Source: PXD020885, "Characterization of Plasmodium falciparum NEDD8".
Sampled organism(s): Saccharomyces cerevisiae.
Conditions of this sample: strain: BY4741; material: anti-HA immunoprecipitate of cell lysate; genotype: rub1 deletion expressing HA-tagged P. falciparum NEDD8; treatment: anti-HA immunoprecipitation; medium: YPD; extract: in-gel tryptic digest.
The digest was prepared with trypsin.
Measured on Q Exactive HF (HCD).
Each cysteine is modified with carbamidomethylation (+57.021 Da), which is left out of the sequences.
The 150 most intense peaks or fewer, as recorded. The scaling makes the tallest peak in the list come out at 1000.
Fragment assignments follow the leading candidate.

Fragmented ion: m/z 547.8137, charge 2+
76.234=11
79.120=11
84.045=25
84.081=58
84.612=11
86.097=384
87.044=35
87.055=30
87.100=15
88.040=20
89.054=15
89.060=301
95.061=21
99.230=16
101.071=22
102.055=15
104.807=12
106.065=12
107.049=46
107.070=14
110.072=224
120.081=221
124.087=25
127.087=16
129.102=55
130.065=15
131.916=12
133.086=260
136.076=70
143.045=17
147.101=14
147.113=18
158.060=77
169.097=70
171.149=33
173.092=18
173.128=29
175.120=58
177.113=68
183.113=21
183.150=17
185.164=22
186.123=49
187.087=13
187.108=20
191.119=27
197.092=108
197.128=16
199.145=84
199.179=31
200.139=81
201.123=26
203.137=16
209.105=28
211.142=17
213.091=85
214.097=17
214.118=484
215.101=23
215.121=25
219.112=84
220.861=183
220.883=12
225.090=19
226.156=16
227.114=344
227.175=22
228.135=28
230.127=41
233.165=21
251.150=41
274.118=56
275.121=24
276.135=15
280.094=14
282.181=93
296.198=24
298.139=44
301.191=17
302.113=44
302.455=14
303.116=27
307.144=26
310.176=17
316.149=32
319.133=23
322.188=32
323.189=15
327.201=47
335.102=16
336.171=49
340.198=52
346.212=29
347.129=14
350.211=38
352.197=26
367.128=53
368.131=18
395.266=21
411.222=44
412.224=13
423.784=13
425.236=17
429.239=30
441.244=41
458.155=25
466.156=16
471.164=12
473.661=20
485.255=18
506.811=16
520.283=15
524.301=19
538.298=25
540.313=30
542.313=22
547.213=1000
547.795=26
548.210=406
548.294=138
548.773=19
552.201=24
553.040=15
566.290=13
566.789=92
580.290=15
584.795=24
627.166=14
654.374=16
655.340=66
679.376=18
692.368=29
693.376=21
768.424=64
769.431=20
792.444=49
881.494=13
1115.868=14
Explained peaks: 214.118 [b2], 86.097 [Imm-L/I], 227.114 [y2], 110.072 [Imm-H], 197.092 [b2-NH3], 655.340 [y6], 768.424 [y7], 340.198 [y3], 186.123 [a2], 327.201 [b3], 298.139 [int(DVT-H2O)], 441.244 [y4], 316.149 [int(DVT)], 322.188 [y3-H2O], 540.313 [y5], 87.055 [Imm-N], 209.105 [y2-H2O], 352.197 [int(TLH)], 215.121 [b2 M+1], 769.431 [y7 M+1], 88.040 [Imm-D], 310.176 [b3-NH3], 323.189 [y3-H2O M+1], 87.100 [Imm-L/I M+1]
Match: VNILDVTLHA, near certain
Mods: none; Elemental formula: C49H83N13O15; Protein match: Elongation factor 2 (EFT1, P32324); Position in protein: 686-695; Organism: Saccharomyces cerevisiae; Observed mass: 1093.613 Da